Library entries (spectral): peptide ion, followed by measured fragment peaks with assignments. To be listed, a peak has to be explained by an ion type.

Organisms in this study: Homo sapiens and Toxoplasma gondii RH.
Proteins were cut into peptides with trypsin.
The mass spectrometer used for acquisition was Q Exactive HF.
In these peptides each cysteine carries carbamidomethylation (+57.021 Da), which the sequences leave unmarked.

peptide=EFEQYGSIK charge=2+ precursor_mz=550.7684
824.417 <100> [y7]
567.316 <73> [y5]
678.346 <63> [y6-17]
120.081 <59> [imm(F)]
136.076 <43> [imm(Y)]
404.255 <43> [y4]
129.103 <35> [y1-18]
249.124 <33> [a2]
147.113 <24> [y1]
542.254 <22> [precursor-17^2+]
695.377 <21> [y6]
347.231 <13> [y3]
Confidence: high